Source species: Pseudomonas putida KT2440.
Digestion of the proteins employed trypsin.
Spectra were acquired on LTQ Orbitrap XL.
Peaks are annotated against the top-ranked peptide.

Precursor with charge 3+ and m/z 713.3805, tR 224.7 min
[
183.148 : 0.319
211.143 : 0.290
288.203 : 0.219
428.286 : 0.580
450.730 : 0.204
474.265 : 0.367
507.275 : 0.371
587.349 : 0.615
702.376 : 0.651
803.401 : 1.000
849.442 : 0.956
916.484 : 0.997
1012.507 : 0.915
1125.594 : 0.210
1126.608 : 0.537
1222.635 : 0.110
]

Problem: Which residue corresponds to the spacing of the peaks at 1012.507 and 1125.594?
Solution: Delta = 113.087; match: leucine or isoleucine (L/I) (residue mass 113.084).

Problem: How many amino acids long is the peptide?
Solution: It has 18 residues.

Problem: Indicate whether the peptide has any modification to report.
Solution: Modifications to report: none.

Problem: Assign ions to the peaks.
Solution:
| m/z | ion |
|---|---|
| 288.203 | y2 |
| 474.265 | y4 |
| 587.349 | y5 |
| 702.376 | y6 |
| 849.442 | y7 |
| 1012.507 | y8 |
| 1125.594 | y9 |
| 1222.635 | y10 |
| 803.401 | b7 |
| 916.484 | b8 |
| 507.275 | b9 2+ |
| 183.148 | internal LP-CO |
| 211.143 | internal LP |

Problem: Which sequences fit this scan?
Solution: LASRYPDLPLYFDLGELR, 99%

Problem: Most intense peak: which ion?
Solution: m/z 803.401 corresponds to b7, i.e. the first 7 residues (LASRYPD), charge 1+.

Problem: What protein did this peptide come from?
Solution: ATP phosphoribosyltransferase regulatory subunit (hisZ, Q88DD7), residues 254 to 271.